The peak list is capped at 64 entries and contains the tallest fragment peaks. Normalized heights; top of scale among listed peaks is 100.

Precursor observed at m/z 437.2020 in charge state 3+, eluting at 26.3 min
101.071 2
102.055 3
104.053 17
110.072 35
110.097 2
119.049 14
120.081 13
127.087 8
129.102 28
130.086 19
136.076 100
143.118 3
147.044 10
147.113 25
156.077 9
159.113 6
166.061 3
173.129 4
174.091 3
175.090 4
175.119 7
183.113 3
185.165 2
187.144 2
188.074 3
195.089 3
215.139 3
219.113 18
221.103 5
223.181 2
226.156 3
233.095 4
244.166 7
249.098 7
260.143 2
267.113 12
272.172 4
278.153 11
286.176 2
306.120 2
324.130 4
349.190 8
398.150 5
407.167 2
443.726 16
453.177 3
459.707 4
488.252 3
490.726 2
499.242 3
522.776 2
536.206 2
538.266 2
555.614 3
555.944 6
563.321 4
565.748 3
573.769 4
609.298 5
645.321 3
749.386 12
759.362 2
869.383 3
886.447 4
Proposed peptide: YMEHGETLAMK [99%]
PTMs: none | Theoretical neutral mass: 1308.5842 Da | Intensity explained: 62% | Cleavages seen: 7 of 10 | Source protein: N(Alpha)-acetyltransferase 15/16, isoform A (Naa15-16, Q9VWI2) | Protein positions: 43-53 | Species: Drosophila melanogaster | Precursor neutral mass: 1308.584 Da
Peak annotations:
147.113: y1
278.153: y2
349.190: y3
563.321: y5
749.386: y7
886.447: y8
443.726: y8^2+
573.769: y10^2+
129.102: y1-H2O
130.086: y1-NH3
260.143: y2-H2O
499.242: y9-H2O^2+
267.113: a2
187.144: TL-CO internal
195.089: HG internal
215.139: TL internal
286.176: TLA internal
306.120: EHG-H2O internal
324.130: EHG internal
398.150: MEH internal
102.055: immonium E
104.053: immonium M
110.072: immonium H
136.076: immonium Y

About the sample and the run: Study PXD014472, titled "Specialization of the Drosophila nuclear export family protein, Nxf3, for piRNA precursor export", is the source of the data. The sample analysed here came from Drosophila melanogaster. The study asks how piRNA precursors from dual-strand clusters in Drosophila ovaries are exported from the nucleus, and identifies Bootlegger and Nxf3 as required factors. Nxf3 was immunoprecipitated from wild-type ovaries and its co-purifying proteins were identified by mass spectrometry. Sample details: strain: w1118; material: ovary; genotype: wild type (control); time: 3-5 days old; treatment: Nxf3 immunoprecipitation; extract: anti-Nxf3 immunoprecipitate, on-bead trypsin digest. Peptides were generated by digestion with trypsin. Spectra were acquired by HCD fragmentation; the instrument was Q Exactive HF.